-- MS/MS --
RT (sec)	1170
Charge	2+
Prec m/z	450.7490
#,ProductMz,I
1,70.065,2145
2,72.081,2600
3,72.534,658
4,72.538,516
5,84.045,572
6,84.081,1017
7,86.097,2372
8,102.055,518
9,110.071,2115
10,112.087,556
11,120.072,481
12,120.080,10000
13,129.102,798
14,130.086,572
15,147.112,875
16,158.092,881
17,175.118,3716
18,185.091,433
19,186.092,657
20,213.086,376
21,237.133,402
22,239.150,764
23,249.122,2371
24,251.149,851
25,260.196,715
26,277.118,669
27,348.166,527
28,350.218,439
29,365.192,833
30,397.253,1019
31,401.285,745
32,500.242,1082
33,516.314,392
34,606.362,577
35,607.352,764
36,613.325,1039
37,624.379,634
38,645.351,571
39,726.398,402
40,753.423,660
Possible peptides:
* FEQVHLK 99%
Mods: none | Formula: C42H65N11O11 | Precursor error: -3.4 ppm | Intensity explained: 65% | Organism: Nitrospira moscoviensis | Neutral mass: 899.483 Da | Order not shown by the fragments: Q3-V4
Interpreted peaks:
147.112 y1
260.196 y2
397.253 y3
624.379 y5
753.423 y6
277.118 b2
129.102 y1-H2O
130.086 y1-NH3
607.352 y5-NH3
249.122 a2
237.133 VH internal
251.149 HL internal
350.218 VHL internal
365.192 QVH internal
72.081 imm. V
84.045 imm. E-H2O
84.081 imm. K-NH3
86.097 imm. L/I
102.055 imm. E
110.071 imm. H
120.080 imm. F

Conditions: Species sampled: Nitrospira moscoviensis. Digestion of the proteins employed trypsin. The mass spectrometer used for acquisition was Q Exactive.